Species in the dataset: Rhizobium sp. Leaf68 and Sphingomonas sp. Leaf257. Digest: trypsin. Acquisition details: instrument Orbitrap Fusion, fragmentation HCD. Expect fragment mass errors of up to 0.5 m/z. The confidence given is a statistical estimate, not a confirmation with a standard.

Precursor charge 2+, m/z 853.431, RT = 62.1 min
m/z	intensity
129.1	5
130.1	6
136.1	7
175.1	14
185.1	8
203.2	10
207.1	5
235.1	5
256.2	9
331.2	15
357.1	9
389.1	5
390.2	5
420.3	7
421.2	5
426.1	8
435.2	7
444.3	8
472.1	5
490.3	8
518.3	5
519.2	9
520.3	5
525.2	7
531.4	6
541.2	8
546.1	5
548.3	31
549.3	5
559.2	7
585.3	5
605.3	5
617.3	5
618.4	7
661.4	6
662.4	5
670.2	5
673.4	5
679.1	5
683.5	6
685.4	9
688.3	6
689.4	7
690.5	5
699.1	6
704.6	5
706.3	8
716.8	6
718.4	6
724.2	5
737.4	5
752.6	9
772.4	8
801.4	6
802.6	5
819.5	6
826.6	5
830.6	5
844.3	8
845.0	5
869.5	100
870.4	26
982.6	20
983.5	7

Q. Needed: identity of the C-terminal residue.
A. Arginine [R].

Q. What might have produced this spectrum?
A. TTATDSFIPSHPLYR (near certain)

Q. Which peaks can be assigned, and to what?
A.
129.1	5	?
130.1	6	?
136.1	7	imm. Y
175.1	14	y(1) or a(2)
185.1	8	b(2)-H2O
203.2	10	b(2)
207.1	5	?
235.1	5	?
256.2	9	b(3)-H2O
331.2	15	?
357.1	9	b(4)-H2O
389.1	5	?
390.2	5	?
420.3	7	?
421.2	5	?
426.1	8	?
435.2	7	y(7)^2
444.3	8	?
472.1	5	?
490.3	8	b(5)
518.3	5	?
519.2	9	?
520.3	5	?
525.2	7	?
531.4	6	?
541.2	8	?
546.1	5	?
548.3	31	y(4)
549.3	5	?
559.2	7	b(6)-H2O
585.3	5	?
605.3	5	?
617.3	5	?
618.4	7	?
661.4	6	?
662.4	5	?
670.2	5	?
673.4	5	?
679.1	5	?
683.5	6	?
685.4	9	y(5)
688.3	6	?
689.4	7	?
690.5	5	?
699.1	6	?
704.6	5	?
706.3	8	b(7)-H2O
716.8	6	?
718.4	6	?
724.2	5	?
737.4	5	?
752.6	9	y(13)^2
772.4	8	y(6)
801.4	6	?
802.6	5	?
819.5	6	b(8)-H2O
826.6	5	?
830.6	5	?
844.3	8	?
845.0	5	?
869.5	100	y(7)
870.4	26	y(7) M+1
982.6	20	y(8)
983.5	7	y(8) M+1